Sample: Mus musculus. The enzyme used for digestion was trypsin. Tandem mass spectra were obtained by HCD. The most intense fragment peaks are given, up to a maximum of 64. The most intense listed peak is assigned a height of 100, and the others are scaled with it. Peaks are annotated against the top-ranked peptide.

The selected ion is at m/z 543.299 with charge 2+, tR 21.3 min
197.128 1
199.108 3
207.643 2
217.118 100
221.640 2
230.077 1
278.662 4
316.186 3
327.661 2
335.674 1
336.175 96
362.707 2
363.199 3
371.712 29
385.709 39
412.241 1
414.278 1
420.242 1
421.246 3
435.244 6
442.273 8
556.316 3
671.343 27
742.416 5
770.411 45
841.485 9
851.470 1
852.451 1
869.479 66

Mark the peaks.
int VP (197.13); y2-H2O (199.11); y2 (217.12); int ND (230.08); y3 (316.19); b4++ (385.71); a1 (414.28); b5++ (435.24); b1 (442.27); b2 (556.32); b3 (671.34); a4 (742.42); b4 (770.41); a5 (841.49); b5-H2O (851.47); b5-NH3 (852.45); b5 (869.48)

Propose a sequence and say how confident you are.
[+304.2071]-HNDVVPT, 0.98

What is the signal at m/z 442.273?
The signal at m/z 442.273 corresponds to b1, namely the first residue (H), charge 1+.

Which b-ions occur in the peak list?
b1, b2, b3, b4 and b5.